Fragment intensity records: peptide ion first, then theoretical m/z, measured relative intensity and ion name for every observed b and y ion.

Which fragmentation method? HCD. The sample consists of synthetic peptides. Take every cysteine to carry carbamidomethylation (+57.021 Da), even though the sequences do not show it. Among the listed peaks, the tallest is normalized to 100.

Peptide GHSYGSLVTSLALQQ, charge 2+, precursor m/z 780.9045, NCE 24
147.076;65 y1
195.088;5 b2
275.135;100 y2
282.120;3 b3
388.219;46 y3
445.183;3 b4
451.722;2 b9++
459.256;31 y4
495.238;4 b10++
502.204;3 b5
551.780;16 b11++
572.340;9 y5
587.299;67 b12++
643.841;28 b13++
659.372;12 y6
702.321;15 b7
707.870;21 b14++
760.420;22 y7
801.389;51 b8
859.488;5 y8
902.437;20 b9
989.469;13 b10
1102.553;36 b11
1116.626;1 y11
1173.590;86 b12
1279.689;1 y12
1286.674;97 b13
1414.733;38 b14

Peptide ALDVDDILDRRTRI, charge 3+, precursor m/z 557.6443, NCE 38
132.102;6 y1
185.128;94 b2
273.180;2 y4++
288.203;8 y2
300.155;65 b3
351.230;100 y5++
389.251;9 y3
399.224;1 b4
408.744;2 y6++
465.286;12 y7++
521.828;26 y8++
545.352;6 y4
579.341;28 y9++
629.278;1 b6
636.855;16 y10++
686.389;21 y11++
692.365;4 b12++
701.453;3 y5
743.902;48 y12++
800.444;7 y13++

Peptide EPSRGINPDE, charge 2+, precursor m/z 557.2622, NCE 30
148.060;34 y1
227.103;27 b2
263.087;9 y2
360.140;100 y3
474.183;12 y4
492.741;4 y9++
527.257;7 b5
640.341;12 b6
754.384;41 b7
966.464;5 b9

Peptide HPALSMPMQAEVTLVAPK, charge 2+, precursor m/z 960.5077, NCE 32
147.113;12 y1
235.119;100 b2
244.166;86 y2
306.156;6 b3
315.203;34 y3
414.271;10 y4
419.240;11 b4
497.236;7 b9++
506.272;6 b5
527.355;5 y5
532.754;17 b10++
597.276;19 b11++
628.403;8 y6
637.313;26 b6
642.355;6 y12++
646.810;7 b12++
697.334;12 b13++
707.875;2 y13++
727.471;4 y7
865.406;6 b8
891.978;6 y17++
927.551;5 y9
993.464;8 b9
1055.609;3 y10
1064.502;8 b10
1186.650;2 y11
1193.544;11 b11
1283.703;37 y12
1292.613;4 b12
1393.660;4 b13
1414.743;5 y13
1501.775;10 y14
1506.744;4 b14
1605.813;6 b15
1614.859;6 y15
1676.850;10 b16
1685.896;9 y16
1782.949;5 y17

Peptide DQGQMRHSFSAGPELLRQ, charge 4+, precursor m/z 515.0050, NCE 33
147.076;37 y1
208.634;3 y3++
244.093;11 b2
265.176;7 y4++
301.114;2 b3
303.178;24 y2
363.163;2 b9+++
378.224;25 y6++
392.173;2 b10+++
406.735;2 y7++
415.853;1 b11+++
416.262;81 y3
427.190;5 b7++
470.706;15 b8++
529.346;74 y4
544.241;11 b9++
587.757;23 b10++
623.275;13 b11++
651.786;100 b12++
658.388;29 y5
700.312;2 b13++
716.314;3 b6
755.441;3 y6
764.833;17 b14++
853.373;2 b7
883.500;1 y8
940.405;1 b8

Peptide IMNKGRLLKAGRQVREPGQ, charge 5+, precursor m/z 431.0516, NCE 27
147.076;38 y1
245.132;25 b2
350.700;6 b6++
407.242;12 b7++
463.784;44 b8++
487.270;12 b4
513.776;12 y9++
536.653;12 y14+++
549.294;44 y10++
555.660;56 y15+++
598.359;81 y16+++
613.342;12 y11++
636.373;100 y17+++